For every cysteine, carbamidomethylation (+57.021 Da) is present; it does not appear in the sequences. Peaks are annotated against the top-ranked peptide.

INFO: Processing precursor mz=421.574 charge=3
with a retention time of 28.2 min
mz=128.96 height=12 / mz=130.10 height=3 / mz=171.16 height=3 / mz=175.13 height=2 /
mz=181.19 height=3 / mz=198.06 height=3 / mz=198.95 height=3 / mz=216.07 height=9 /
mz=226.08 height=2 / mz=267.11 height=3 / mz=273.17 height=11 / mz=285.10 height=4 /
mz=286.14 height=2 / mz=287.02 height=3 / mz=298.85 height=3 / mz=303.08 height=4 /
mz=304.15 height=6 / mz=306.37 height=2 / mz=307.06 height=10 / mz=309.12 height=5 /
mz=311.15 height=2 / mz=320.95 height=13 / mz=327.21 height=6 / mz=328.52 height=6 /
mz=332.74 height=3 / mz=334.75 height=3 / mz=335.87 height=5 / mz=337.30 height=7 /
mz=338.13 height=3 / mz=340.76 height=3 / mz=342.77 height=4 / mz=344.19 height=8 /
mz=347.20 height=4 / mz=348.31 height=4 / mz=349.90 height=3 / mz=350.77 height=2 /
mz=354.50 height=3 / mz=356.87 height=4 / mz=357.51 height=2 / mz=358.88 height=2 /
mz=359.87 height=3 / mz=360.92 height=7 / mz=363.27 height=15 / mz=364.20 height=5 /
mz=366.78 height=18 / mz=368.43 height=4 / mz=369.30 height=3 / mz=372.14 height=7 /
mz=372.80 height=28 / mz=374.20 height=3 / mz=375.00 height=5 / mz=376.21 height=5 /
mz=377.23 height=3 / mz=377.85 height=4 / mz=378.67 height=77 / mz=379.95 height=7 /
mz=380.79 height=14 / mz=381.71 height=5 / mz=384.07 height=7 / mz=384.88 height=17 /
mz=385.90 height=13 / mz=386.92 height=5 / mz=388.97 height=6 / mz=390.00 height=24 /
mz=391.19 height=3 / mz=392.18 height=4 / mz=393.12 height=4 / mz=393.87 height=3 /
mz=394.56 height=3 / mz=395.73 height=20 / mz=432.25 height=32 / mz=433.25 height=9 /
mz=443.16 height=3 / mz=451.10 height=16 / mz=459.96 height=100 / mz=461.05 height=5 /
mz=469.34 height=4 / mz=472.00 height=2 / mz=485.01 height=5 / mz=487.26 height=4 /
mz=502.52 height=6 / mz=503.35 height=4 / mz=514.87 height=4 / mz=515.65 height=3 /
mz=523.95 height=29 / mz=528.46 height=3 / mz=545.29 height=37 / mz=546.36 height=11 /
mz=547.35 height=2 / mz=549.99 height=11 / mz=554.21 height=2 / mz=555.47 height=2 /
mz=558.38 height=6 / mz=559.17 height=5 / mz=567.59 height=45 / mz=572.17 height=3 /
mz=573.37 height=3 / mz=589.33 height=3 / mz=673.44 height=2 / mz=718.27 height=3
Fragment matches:
ion	m/z
y(4)^2	273.17
y(2)	304.15
y(8)^3	307.06
y(10)^3	378.67
y(6)^2	380.79
y(3) or b(4)	432.25
y(8)^2	459.96
y(9)^2	523.95
y(4)	545.29
y(4) isotope	546.36
y(10)^2	567.59
y(5)	673.44
b(7)	718.27
First choice: [+42.0106]-SSKSASKLKRE, firm
Elemental formula: C52H95N17O19; Share of listed intensity explained: 43%; Backbone bonds with an ion: 7 of 10; Source protein: Uncharacterized ABC transporter ATP-binding protein C16H5.08c (SPBC16H5.08c, O42943); Observed mass: 1261.700 Da; Order not shown by the fragments: S4-A5, L8-K9, R10-E11

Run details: Organism of origin: Schizosaccharomyces pombe OY26. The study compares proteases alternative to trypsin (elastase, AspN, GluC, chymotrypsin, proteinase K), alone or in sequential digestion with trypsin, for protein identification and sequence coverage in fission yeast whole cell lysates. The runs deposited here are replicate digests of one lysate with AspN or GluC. Sample details: strain: oy26; material: whole cell lysate; extract: in-gel digest with GluC. Peptides were generated by digestion with Glu-C. MS instrument: LTQ Orbitrap Elite | fragmentation: CID. Low-resolution MS/MS; allow 0.5 m/z on fragment masses.